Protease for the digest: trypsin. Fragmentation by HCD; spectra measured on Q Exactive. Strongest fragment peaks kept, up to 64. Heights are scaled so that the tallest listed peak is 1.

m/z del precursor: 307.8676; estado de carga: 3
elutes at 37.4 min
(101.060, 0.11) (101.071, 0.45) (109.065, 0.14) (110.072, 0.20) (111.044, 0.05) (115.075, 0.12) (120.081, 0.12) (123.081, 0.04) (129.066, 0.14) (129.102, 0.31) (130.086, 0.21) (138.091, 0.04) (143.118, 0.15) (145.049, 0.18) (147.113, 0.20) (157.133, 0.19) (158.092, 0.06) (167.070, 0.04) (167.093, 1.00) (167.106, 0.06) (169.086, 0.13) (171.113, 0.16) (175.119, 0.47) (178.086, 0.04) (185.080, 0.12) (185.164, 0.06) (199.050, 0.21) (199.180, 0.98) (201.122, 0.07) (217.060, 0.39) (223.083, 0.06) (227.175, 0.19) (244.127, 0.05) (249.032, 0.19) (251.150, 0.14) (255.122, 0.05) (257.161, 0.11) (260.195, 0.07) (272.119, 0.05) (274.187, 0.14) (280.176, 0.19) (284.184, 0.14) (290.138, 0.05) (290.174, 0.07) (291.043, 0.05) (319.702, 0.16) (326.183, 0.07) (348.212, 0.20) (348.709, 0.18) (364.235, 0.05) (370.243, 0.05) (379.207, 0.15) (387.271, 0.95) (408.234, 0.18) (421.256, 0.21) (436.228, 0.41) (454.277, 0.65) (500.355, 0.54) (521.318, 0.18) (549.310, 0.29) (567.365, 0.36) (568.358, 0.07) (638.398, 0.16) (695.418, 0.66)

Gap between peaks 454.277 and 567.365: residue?
The peaks are 113.088 apart, matching leucine or isoleucine (L/I) with residue mass 113.084.

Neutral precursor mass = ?
920.581 Da. Working: subtract the proton mass 1.00728 from the m/z, then multiply by 3.

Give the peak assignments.
mz,ion
147.11,y1+
260.20,y2+
454.28,y3+
567.37,y4+
284.18,y4++
638.40,y5+
319.70,y5++
695.42,y6+
348.21,y6++
227.18,b2+
129.10,y1-H2O+
130.09,y1-NH3+
199.18,a2+
379.21,int(AIH(cam))
421.26,int(IH(cam)L)
436.23,int(GAIH(cam))
110.07,H immonium

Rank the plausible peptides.
1. LLGAIH(cam)LK, 0.90

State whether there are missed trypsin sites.
None were missed.

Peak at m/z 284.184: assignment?
You are looking at y4++ at m/z 284.184, which corresponds to the last 4 residues (IHLK), charge 2+.

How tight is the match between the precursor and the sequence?
The error is +0.3 ppm, given a calculated m/z of 307.8675.